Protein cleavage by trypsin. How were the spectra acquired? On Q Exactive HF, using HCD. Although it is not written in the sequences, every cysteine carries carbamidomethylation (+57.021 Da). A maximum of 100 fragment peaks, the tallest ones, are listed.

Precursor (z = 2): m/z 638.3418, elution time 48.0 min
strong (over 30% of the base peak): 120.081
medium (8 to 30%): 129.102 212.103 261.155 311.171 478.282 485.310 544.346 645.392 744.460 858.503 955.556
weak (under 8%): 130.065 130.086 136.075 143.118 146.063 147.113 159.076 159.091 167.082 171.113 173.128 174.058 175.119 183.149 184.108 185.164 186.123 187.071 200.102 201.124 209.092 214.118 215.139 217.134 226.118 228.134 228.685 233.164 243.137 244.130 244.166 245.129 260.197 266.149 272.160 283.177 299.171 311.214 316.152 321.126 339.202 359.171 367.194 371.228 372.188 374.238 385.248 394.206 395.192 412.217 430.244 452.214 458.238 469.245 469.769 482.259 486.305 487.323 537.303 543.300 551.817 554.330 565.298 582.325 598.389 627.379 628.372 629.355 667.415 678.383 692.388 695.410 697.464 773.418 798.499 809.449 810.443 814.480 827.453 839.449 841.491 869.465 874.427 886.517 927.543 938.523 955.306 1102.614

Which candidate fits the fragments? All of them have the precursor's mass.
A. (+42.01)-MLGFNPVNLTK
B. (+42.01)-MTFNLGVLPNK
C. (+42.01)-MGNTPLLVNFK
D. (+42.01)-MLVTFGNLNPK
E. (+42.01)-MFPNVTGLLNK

E, which is (+42.01)-MFPNVTGLLNK.

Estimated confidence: near certain, 99%
Fragment assignments: 120.081 = Imm-F, 129.102 = y1-H2O, 130.086 = y1-NH3, 143.118 = GL-CO internal, 146.063 = a1, 147.113 = y1, 159.076 = TG internal, 171.113 = GL internal, 173.128 = VT-CO internal, 174.058 = b1, 184.108 = PN-CO internal, 186.123 = NV-CO internal, 201.124 = VT internal, 212.103 = PN internal, 214.118 = NV internal, 217.134 = FP-CO internal, 228.134 = LN internal, 244.130 = y2-NH3, 245.129 = FP internal, 261.155 = y2, 272.160 = TGL internal, 311.171 = PNV internal, 321.126 = b2, 359.171 = FPN internal, 371.228 = VTGL internal, 372.188 = NVTG internal, 374.238 = y3, 412.217 = PNVT internal, 458.238 = FPNV internal, 469.769 = y9-NH3^2, 478.282 = y9^2, 487.323 = y4, 543.300 = y10-NH3^2, 544.346 = y5, 551.817 = y10^2, 582.325 = PNVTGL internal, 627.379 = y6-H2O, 628.372 = y6-NH3, 645.392 = y6, 744.460 = y7, 858.503 = y8, 938.523 = y9-NH3, 955.556 = y9, 1102.614 = y10